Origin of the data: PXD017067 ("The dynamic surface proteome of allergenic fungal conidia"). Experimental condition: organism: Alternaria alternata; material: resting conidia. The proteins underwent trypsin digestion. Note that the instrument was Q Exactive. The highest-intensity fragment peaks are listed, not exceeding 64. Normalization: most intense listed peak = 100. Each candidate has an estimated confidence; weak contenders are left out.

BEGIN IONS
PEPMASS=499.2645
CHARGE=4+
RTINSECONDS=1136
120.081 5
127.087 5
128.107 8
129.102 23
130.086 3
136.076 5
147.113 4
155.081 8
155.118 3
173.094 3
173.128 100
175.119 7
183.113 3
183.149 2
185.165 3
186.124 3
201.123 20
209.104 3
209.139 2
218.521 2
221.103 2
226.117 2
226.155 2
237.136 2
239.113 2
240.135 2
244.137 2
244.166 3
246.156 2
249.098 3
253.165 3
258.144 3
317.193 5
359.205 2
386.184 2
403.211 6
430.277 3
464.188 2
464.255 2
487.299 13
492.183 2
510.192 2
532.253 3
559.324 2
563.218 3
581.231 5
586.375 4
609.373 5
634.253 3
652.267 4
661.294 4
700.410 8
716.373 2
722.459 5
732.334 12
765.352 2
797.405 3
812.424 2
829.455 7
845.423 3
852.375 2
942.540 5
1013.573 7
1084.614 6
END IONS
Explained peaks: 147.113 is y1+ | 244.166 is y2+ | 487.299 is y4+ | 700.410 is y6+ | 829.455 is y7+ | 942.540 is y8+ | 1013.573 is y9+ | 1084.614 is y10+ | 797.405 is y14++ | 201.123 is b2+ | 129.102 is y1-H2O+ | 130.086 is y1-NH3+ | 226.155 is y2-H2O+ | 812.424 is y7-NH3+ | 183.113 is b2-H2O+ | 173.128 is a2+ | 209.104 is int. HA | 510.192 is int. EDQH
Best match: TVTVEDQHAAIENVSRPK (99%)
Mods: none | Precursor mass error: +3.0 ppm | Bonds covered: 10 of 17 | Observed mass: 1993.029 Da | Residues whose order the peaks leave open: T1-V2, T3-V4, E5-H8, N13-V14, S15-R16